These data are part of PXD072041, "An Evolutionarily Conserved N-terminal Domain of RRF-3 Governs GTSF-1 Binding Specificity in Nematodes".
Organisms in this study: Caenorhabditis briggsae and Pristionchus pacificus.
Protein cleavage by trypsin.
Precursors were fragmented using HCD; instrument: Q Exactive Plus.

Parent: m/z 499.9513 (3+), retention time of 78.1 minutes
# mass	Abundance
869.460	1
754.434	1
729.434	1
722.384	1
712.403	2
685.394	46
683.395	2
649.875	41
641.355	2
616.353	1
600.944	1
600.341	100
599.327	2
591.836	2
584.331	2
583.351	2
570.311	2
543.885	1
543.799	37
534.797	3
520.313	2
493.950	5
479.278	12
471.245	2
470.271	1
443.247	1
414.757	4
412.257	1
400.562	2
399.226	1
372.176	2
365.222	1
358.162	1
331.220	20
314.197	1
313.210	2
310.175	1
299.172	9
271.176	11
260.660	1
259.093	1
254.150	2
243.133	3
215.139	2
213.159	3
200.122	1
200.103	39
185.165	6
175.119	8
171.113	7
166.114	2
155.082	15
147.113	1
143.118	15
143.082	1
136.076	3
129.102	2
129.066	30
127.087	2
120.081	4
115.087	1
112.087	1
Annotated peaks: 175.119 y1, 331.220 y2, 166.114 y2++, 616.353 y5, 729.434 y6, 365.222 y6++, 414.757 y7++, 479.278 y8++, 543.799 y9++, 600.341 y10++, 649.875 y11++, 685.394 y12++, 129.066 b2, 200.103 b3, 299.172 b4, 412.257 b5, 313.210 y2-H2O, 314.197 y2-NH3, 599.327 y5-NH3, 470.271 y8-H2O++, 534.797 y9-H2O++, 271.176 a4, 493.950 p-H2O+++, 115.087 int. AA-CO, 143.082 int. AA, 143.118 int. AV-CO, 171.113 int. AV, 185.165 int. VI-CO, 213.159 int. VI, 215.139 int. IE-CO, 243.133 int. IE, 259.093 int. EE, 358.162 int. EEV, 372.176 int. IEE, 399.226 int. LVAD, 471.245 int. VIEE, 112.087 imm(R-NH3)
Call: GAAVIEEVLVADRR (near certain)
Molecular formula: C64H112N20O21
Mass error: +0.7 ppm
Backbone bonds with an ion: 10 of 13
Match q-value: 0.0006
Protein: Uncharacterized protein (WBGene00281265, A0A2A6BHI7)
Organism: Pristionchus pacificus
Measured neutral mass: 1496.832 Da